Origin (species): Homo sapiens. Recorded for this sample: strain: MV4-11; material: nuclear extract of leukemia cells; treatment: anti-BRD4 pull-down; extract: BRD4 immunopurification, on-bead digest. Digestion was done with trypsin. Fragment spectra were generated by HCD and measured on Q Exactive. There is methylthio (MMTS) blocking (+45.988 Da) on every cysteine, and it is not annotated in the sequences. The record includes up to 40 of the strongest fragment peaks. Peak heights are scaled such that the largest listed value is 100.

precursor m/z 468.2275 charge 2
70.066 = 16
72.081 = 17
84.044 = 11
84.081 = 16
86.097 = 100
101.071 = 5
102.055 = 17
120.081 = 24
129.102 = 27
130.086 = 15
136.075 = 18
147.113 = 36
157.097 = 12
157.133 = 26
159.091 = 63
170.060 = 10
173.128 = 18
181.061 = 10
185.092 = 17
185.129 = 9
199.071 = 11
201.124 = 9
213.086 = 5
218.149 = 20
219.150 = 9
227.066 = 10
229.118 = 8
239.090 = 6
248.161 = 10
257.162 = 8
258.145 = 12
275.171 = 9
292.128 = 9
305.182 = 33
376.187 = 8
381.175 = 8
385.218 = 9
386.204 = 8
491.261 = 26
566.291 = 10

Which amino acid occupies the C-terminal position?
Lysine, symbol K.

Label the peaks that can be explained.
147.113 -> y1, 218.149 -> y2, 305.182 -> y3, 491.261 -> y4, 129.102 -> y1-H2O, 130.086 -> y1-NH3, 201.124 -> y2-NH3, 227.066 -> b2-H2O, 102.055 -> a1, 84.044 -> imm E-H2O, 84.081 -> imm K-NH3, 86.097 -> imm L/I, 159.091 -> imm W

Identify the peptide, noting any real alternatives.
{"EDSLWSAK": "almost certain, 99%"}

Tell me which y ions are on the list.
y1, y2, y3 and y4.

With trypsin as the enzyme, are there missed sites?
No site was missed.

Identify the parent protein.
Nibrin (NBN, O60934), residues 628 to 635.